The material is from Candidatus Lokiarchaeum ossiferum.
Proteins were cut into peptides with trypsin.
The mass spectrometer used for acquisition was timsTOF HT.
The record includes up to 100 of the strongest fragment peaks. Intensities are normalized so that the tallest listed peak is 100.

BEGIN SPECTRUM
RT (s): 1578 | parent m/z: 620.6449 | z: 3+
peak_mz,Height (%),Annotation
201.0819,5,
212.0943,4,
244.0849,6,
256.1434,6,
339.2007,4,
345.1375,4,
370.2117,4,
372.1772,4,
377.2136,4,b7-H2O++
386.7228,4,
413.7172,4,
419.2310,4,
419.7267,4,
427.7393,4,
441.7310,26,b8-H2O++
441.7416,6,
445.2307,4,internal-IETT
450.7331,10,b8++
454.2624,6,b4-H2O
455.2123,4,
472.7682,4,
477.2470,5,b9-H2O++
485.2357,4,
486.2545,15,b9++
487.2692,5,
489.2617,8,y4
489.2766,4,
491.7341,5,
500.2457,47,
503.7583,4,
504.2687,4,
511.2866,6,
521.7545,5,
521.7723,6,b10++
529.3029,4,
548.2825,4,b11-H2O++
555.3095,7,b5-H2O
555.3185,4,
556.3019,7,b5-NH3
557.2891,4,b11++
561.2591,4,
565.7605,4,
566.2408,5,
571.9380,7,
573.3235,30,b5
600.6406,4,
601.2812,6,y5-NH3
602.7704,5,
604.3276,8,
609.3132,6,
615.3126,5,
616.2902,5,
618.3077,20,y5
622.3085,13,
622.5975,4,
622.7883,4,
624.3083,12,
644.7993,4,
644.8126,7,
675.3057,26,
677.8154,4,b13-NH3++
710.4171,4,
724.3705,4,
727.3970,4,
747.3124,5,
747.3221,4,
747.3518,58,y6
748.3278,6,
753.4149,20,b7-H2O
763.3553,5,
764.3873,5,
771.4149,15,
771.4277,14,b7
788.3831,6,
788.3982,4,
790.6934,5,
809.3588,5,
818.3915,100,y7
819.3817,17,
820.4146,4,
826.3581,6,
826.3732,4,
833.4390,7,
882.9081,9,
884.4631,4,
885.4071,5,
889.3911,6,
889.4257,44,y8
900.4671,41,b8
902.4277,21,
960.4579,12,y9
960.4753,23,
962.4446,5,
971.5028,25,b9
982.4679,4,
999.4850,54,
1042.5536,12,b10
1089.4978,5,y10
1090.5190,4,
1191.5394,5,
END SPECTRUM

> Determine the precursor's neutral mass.
Multiplying (m/z − 1.00728) by 3 gives a neutral mass of 1858.913 Da.

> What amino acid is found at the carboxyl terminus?
Lysine (K)

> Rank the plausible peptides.
KIETTPTEAAAEENVEK - 0.99

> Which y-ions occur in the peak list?
y4, y5, y6, y7, y8, y9 and y10.

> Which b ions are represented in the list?
b5, b7, b8, b9, b10 and b11.

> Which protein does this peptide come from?
Methionine aminopeptidase (NEF87_004454, A0ABY6I018), residues 7 to 23.

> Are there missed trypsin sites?
The peptide has 1, after K1.